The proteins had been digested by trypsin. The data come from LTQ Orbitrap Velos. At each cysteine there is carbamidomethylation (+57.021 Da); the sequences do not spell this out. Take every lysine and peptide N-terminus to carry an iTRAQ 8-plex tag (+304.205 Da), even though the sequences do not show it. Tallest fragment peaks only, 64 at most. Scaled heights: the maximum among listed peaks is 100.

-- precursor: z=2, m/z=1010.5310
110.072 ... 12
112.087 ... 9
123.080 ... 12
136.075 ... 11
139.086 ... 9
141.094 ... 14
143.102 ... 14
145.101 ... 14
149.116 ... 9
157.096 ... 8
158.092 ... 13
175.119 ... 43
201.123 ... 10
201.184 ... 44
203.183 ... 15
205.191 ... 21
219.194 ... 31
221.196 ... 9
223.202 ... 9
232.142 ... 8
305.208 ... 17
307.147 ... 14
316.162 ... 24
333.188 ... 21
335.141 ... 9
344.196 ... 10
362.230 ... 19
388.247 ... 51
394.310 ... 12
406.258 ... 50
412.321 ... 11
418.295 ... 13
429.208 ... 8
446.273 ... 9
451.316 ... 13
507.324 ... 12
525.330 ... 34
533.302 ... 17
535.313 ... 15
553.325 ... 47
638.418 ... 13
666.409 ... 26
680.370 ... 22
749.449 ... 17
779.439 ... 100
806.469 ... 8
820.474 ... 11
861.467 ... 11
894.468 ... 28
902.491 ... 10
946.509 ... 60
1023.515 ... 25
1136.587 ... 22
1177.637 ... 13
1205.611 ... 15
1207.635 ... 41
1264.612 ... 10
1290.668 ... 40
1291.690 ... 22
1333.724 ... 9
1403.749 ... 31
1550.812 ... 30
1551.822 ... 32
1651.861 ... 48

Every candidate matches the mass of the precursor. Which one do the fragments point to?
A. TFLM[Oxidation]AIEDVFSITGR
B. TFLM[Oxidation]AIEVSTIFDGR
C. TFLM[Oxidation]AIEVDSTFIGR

Candidate A. Matches (b and y ions) = 14 for A, 9 for B and 10 for C.

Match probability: 0.99
Identified fragments: imm(R-NH3) (112.087) | y1-NH3 (158.092) | y1 (175.119) | int SI (201.123) | y2 (232.142) | y3-NH3 (316.162) | y3 (333.188) | b1 (406.258) | y4 (446.273) | a2 (525.330) | y5 (533.302) | b2-H2O (535.313) | b2 (553.325) | a3 (638.418) | b3 (666.409) | y6 (680.370) | b4-CH4SO (749.449) | y7 (779.439) | y8 (894.468) | y9 (1023.515) | y10 (1136.587) | b8-CH4SO (1177.637) | y11 (1207.635) | y12-CH4SO (1290.668) | y13-CH4SO (1403.749) | y14-CH4SO (1550.812) | y14-CH4SO isotope (1551.822)